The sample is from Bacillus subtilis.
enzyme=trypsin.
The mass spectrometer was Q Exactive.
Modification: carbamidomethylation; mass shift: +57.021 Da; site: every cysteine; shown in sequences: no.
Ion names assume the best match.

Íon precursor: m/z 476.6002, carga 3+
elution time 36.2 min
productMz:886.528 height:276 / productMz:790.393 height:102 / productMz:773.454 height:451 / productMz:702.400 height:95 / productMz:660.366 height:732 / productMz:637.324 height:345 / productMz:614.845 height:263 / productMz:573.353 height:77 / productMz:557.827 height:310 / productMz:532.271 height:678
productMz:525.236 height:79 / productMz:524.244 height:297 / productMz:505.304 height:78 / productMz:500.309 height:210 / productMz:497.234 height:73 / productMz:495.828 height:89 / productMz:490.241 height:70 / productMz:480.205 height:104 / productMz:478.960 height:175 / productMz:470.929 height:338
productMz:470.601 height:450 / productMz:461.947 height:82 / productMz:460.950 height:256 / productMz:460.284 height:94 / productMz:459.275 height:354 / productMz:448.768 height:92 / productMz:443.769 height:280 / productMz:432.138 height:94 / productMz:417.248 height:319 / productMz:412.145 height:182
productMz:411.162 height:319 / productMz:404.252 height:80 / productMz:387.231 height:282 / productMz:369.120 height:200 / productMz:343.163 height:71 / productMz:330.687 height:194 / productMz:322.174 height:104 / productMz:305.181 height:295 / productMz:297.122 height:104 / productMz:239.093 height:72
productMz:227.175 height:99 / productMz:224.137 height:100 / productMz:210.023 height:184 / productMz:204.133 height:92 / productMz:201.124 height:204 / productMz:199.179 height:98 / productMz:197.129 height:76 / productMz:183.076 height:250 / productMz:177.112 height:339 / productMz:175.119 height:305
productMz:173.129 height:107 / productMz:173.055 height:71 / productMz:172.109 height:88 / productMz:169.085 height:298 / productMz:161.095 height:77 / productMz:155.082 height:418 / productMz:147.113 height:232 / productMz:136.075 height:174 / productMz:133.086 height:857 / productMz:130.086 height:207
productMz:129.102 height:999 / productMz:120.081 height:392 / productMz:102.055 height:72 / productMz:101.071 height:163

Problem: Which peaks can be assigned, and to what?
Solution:
- a1, 101.071
- immonium E, 102.055
- a2, 172.109
- y1, 175.119
- b2-NH3, 183.076
- int IL-CO, 199.179
- int IL, 227.175
- b3-NH3, 297.122
- y5-NH3²⁺, 322.174
- y5²⁺, 330.687
- int NDI, 343.163
- y6²⁺, 387.231
- b4-H2O, 411.162
- b4-NH3, 412.145
- y3, 417.248
- y7²⁺, 443.769
- b8²⁺, 448.768
- parent-H2O³⁺, 470.601
- parent-NH3³⁺, 470.929
- y8²⁺, 500.309
- b5-H2O, 524.244
- b5-NH3, 525.236
- y4, 532.271
- y9²⁺, 557.827
- y10²⁺, 614.845
- b6-H2O, 637.324
- y5, 660.366
- y6, 773.454
- y7, 886.528

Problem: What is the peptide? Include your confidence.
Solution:
1. QANDILLKDLER, 0.99

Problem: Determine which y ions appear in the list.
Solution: y1, y3, y4, y5, y6, y7, y8, y9 and y10.

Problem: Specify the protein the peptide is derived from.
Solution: Adenylosuccinate lyase (purB, P12047), residues 108 to 119.

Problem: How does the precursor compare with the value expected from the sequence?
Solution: Referenced to the computed m/z of 476.5999, the error is +0.5 ppm.